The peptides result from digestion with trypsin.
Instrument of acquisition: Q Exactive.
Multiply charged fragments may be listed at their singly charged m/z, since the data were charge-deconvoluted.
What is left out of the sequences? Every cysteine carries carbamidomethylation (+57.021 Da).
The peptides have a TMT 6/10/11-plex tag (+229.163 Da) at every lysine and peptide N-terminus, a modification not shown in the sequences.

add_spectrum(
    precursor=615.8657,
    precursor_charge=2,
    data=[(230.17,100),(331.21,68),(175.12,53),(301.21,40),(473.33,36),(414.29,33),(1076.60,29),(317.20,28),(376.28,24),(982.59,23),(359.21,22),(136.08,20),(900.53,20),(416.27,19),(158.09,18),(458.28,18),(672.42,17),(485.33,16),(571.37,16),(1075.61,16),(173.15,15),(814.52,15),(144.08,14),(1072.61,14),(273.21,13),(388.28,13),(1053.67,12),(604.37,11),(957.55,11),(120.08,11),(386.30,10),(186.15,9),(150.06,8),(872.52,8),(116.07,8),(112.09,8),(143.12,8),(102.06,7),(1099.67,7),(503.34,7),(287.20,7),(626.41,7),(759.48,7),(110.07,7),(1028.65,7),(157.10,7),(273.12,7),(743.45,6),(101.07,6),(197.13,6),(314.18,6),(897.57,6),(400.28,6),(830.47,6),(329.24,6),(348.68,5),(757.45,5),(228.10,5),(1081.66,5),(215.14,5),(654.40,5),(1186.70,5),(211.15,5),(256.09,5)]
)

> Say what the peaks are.
102.06 is immonium E; 112.09 is immonium R-NH3; 158.09 is y1-NH3; 175.12 is y1; 230.17 is intact tag; 314.18 is y3-NH3; 331.21 is y3; 359.21 is b1; 458.28 is b2; 571.37 is b3; 654.40 is b4-H2O; 672.42 is b4; 872.52 is y8; 900.53 is b6; 957.55 is b7

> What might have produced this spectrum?
EVITIDGVR
Confidence: 99%

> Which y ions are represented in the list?
y1, y3 and y8.

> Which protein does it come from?
Phosphomannomutase (manB1, Q0KAM1), residues 400 to 408 (not unique: other genes encoding it, 1).